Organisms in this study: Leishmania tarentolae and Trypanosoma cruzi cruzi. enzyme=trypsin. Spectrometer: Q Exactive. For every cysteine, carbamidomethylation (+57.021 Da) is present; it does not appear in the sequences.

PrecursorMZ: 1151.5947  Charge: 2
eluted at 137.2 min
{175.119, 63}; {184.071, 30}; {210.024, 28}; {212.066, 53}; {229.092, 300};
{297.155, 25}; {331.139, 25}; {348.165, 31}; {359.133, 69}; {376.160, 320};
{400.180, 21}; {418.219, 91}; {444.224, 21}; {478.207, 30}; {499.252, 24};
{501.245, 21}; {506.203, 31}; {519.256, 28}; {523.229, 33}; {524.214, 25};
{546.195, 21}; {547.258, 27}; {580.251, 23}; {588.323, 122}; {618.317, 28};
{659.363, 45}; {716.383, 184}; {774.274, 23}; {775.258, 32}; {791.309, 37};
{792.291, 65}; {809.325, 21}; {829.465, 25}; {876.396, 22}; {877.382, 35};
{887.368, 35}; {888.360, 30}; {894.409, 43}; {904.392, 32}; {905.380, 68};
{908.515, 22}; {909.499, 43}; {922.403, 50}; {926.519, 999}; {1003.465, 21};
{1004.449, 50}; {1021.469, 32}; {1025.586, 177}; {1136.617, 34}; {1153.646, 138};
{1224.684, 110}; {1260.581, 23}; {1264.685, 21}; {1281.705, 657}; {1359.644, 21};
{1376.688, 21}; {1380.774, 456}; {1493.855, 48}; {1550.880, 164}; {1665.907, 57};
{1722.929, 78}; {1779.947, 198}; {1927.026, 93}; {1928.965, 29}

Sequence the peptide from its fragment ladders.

The precursor m/z of 1151.5947 at charge 2+ translates to a neutral mass of 2301.175 Da.

We read the y series from the C-terminus, starting from water plus a proton (19.018):
y1 175.119: +156.101 = R
y3 418.219: +243.100 = a mass that would fit D + Q, or E + N, or G + W
y5 588.323: +170.104 = a mass that would fit A + V, or G + L/I
y6 659.363: +71.040 = A
y7 716.383: +57.020 = G
y8 829.465: +113.082 = L/I
y9 926.519: +97.054 = P
y10 1025.586: +99.067 = V
y11 1153.646: +128.060 = Q
y12 1224.684: +71.038 = A
y13 1281.705: +57.021 = G
y14 1380.774: +99.069 = V
y15 1493.855: +113.081 = L/I
y16 1550.880: +57.025 = G
y17 1665.907: +115.027 = a gap consistent with D
y18 1722.929: +57.022 = G
y19 1779.947: +57.018 = G
y20 1927.026: +147.079 = F
Subtracting the last y ion from MH+: 375.16 = an open gap

b series, N-terminal end first, starting from the mass of a proton (1.007):
b2 229.092: +228.085 = a mass that would fit M + P, or N + N
b3 376.160: +147.068 = F
b4 523.229: +147.069 = F
b5 580.251: +57.022 = G
b ion 809.325: +229.074 = a mass that would fit D + N
b ion 922.403: +113.078 = L/I
b ion 1021.469: +99.066 = V

Partial sequence: (228.085 Da)FFGG(115.027 Da)GLVGAQVPLGA(170.104 Da)(243.100 Da)R. Each L may be isoleucine.

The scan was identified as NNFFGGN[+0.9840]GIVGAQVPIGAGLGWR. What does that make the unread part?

- NN: calculated 228.086, observed 228.085
- N[+0.9840]: calculated 115.027, observed 115.027
- GL: calculated 170.106, observed 170.104
- GW: calculated 243.101, observed 243.100
Whole peptide: calculated 2301.165 Da, measured 2301.175.

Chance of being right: 99%
Matched peaks: y1 at 175.119 | y3 at 418.219 | y5 at 588.323 | y6 at 659.363 | y7 at 716.383 | y8 at 829.465 | y9 at 926.519 | y10 at 1025.586 | y11 at 1153.646 | y12 at 1224.684 | y13 at 1281.705 | y14 at 1380.774 | y15 at 1493.855 | y16 at 1550.880 | y17 at 1665.907 | y18 at 1722.929 | y19 at 1779.947 | y20 at 1927.026 | b2 at 229.092 | b3 at 376.160 | b4 at 523.229 | b5 at 580.251 | b8 at 809.325 | b9 at 922.403 | b10 at 1021.469 | y9-NH3 at 909.499 | y11-NH3 at 1136.617 | y13-NH3 at 1264.685 | b2-NH3 at 212.066 | b3-NH3 at 359.133 | b4-NH3 at 506.203 | b8-H2O at 791.309 | b8-NH3 at 792.291 | b9-H2O at 904.392 | b9-NH3 at 905.380 | b10-H2O at 1003.465 | b10-NH3 at 1004.449 | a3 at 348.165 | a9 at 894.409